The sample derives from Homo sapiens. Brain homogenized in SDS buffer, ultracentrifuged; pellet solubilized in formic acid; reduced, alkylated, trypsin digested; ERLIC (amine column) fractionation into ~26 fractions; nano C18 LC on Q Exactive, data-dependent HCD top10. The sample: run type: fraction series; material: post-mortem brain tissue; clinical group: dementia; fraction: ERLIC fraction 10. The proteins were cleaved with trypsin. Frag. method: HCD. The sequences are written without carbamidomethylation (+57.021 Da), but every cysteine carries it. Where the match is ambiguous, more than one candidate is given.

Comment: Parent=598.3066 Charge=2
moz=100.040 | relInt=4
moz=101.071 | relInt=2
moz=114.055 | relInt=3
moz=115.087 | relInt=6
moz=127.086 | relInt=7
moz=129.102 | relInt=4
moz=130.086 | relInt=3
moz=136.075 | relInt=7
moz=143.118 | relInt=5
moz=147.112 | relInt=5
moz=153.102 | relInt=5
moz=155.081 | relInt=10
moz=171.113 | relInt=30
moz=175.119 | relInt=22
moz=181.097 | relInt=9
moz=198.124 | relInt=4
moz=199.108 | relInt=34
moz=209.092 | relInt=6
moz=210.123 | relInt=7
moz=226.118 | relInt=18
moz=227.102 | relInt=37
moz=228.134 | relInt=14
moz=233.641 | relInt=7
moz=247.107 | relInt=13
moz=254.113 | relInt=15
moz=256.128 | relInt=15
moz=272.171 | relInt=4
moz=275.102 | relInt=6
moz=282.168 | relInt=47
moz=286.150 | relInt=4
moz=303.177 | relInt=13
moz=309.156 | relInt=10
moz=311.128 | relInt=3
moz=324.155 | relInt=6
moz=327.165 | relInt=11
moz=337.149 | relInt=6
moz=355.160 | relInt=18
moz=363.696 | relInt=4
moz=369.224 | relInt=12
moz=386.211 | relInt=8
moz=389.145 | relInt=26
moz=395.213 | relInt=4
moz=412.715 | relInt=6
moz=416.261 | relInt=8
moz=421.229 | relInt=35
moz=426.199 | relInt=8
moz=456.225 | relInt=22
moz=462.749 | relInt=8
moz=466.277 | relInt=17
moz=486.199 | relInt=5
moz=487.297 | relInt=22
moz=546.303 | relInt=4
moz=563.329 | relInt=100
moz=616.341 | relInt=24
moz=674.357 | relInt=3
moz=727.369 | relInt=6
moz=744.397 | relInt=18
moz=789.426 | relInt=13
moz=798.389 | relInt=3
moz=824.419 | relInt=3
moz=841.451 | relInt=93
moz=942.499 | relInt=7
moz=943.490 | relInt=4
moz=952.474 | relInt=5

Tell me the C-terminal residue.
Arginine (R)

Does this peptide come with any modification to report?
Yes. To report: acetylation on the N-terminus.

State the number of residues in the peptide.
The peptide is 11 residues long.

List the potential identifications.
1. (ac)-GGPTPQEAIQR 99%

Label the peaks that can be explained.
y7 = 841.451; y7^2 = 421.229; y5 = 616.341; y1 = 175.119; y4 = 487.297; y6 = 744.397; b4 = 355.160; a3 = 226.118; internal-GPT = 256.128; b3 = 254.113; y2 = 303.177; a4 = 327.165; internal-PQEA = 426.199; y8-H2O^2 = 462.749; y3 = 416.261; y8 = 942.499; b4-H2O = 337.149; y7-NH3^2 = 412.715; y6-NH3 = 727.369; y2-NH3 = 286.150; y6-H2O^2 = 363.696; b1 = 100.040; y7-NH3 = 824.419; imm(Q) = 101.071